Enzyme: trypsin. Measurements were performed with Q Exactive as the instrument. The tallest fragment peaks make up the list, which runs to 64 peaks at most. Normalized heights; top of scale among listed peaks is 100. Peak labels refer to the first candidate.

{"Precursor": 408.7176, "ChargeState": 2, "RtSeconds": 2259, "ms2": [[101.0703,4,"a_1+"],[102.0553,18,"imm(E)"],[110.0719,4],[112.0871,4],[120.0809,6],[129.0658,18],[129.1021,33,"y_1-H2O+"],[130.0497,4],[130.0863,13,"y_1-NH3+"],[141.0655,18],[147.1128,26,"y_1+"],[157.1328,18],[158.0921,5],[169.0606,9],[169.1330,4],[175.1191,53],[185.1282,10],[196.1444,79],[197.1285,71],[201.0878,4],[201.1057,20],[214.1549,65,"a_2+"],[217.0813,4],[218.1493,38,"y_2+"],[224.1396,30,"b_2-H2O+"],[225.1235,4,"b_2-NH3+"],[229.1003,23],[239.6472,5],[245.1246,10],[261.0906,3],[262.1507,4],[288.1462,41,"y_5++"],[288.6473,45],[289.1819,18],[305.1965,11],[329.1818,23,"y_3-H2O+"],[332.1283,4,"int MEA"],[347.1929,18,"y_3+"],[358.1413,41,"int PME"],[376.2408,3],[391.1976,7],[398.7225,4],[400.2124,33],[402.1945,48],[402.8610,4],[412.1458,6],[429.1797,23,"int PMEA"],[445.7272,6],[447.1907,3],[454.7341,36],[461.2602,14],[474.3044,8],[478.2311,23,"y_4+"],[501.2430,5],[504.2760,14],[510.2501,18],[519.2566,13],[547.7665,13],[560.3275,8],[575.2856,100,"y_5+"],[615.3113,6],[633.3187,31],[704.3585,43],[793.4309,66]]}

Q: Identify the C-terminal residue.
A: Lysine, K.

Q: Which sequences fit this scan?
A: {"QLPMEAK": 0.99}

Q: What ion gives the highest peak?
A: The m/z 575.2856 peak is y_5+, meaning the last 5 residues (PMEAK), charge 1+.

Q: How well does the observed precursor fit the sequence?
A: The calculated value is m/z 408.7178, and the resulting error is -0.6 ppm.

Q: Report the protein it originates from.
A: Male fertility factor kl3 (kl-3, A8Y5B7), residues 1619 to 1625.